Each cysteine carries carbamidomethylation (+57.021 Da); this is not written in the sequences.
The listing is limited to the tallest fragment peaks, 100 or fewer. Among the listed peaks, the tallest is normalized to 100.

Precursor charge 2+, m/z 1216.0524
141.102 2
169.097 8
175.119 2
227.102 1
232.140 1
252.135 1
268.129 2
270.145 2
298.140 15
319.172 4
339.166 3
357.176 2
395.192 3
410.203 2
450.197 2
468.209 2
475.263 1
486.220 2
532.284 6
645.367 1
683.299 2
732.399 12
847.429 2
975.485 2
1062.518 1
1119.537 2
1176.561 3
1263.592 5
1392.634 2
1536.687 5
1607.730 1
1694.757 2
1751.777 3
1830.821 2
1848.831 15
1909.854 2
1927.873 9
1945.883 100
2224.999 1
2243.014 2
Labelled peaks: 175.119 y_1+ | 232.140 y_2+ | 319.172 y_3+ | 475.263 y_5+ | 532.284 y_6+ | 645.367 y_7+ | 732.399 y_8+ | 847.429 y_9+ | 975.485 y_11+ | 1062.518 y_12+ | 1119.537 y_13+ | 1176.561 y_14+ | 1263.592 y_15+ | 1392.634 y_16+ | 1536.687 y_18+ | 1607.730 y_19+ | 1694.757 y_20+ | 1751.777 y_21+ | 1848.831 y_22+ | 1945.883 y_23+ | 2243.014 y_26+ | 357.176 b_4+ | 486.220 b_5+ | 1830.821 y_22-H2O+ | 1927.873 y_23-H2O+ | 2224.999 y_26-H2O+ | 268.129 b_3-H2O+ | 339.166 b_4-H2O+ | 468.209 b_5-H2O+ | 141.102 int. PA-CO | 169.097 int. PA | 227.102 int. EP | 252.135 int. PPG | 298.140 int. PAE | 395.192 int. PAEP | 410.203 int. PPGSA
Peptide: TSPAEPPGSAGSESGGSGADSIGGVSGR (0.99)
Modified residues: none
Share of listed intensity explained: 97%
Bonds covered: 22 of 27
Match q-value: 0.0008
Precursor neutral mass: 2430.090 Da

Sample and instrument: The study covers Spodoptera frugiperda and Trichoplusia ni. Sample details: strain: Sf21; material: cells; extract: tryptic peptides, high pH reversed-phase prefractionated; method: MaxQuant Andromeda peak list, HCD FTMS. The protease here was trypsin. The software merged each recognised isotope cluster into one peak at charge 1.